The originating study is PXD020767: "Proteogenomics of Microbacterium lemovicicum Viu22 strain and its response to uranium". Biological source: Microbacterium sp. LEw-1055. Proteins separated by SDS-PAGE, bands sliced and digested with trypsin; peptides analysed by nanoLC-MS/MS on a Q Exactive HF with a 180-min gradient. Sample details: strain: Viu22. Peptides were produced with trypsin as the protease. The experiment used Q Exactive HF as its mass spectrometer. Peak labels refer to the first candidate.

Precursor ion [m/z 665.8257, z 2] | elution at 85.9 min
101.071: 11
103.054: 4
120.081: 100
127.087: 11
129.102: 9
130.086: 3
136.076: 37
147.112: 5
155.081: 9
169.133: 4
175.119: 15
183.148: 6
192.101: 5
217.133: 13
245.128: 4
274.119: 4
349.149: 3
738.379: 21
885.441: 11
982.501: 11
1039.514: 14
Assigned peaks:
mz,ion
120.081,immonium F
127.087,internal GP-CO
136.076,immonium Y
155.081,internal GP
175.119,y1
217.133,internal PF-CO
245.128,internal PF
274.119,b3-H2O
349.149,b4
738.379,y6
885.441,y7
982.501,y8
1039.514,y9
Proposed peptide: SGFGPFASEIYR, probability 90%
Formula: C62H87N15O18
Mass error: +1.1 ppm
Share of listed intensity explained: 84%
Backbone bonds with an ion: 5 of 11